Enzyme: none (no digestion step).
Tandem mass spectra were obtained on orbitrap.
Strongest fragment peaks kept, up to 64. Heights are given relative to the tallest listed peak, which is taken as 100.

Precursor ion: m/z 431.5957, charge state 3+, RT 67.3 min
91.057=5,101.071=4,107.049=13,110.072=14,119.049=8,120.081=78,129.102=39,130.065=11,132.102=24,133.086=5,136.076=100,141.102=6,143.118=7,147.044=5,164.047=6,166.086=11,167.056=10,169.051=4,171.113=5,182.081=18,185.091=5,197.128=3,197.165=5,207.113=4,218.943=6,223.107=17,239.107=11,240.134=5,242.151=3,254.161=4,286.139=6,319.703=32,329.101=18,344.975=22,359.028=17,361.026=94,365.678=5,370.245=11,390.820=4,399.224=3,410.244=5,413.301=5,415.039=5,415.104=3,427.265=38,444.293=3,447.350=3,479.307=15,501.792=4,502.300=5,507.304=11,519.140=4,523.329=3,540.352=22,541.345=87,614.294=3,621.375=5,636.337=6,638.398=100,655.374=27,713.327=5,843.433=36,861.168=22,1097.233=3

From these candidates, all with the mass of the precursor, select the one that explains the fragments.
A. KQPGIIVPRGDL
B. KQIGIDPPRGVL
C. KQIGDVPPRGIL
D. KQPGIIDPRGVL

B, that is, KQIGIDPPRGVL.

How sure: very high
Marked peaks: 101.071 [immonium Q], 120.081 [b2-H2O(2+)], 132.102 [y1], 143.118 [IG-CO internal], 171.113 [IG internal], 240.134 [b2-NH3], 242.151 [QI internal], 254.161 [PR internal], 286.139 [GID internal], 319.703 [y6(2+)], 370.245 [b3], 399.224 [IGID internal], 410.244 [b4-NH3], 427.265 [b4], 444.293 [y4], 507.304 [PPRGV internal], 523.329 [b5-NH3], 540.352 [b5], 541.345 [y5], 621.375 [y6-NH3], 638.398 [y6], 655.374 [b6]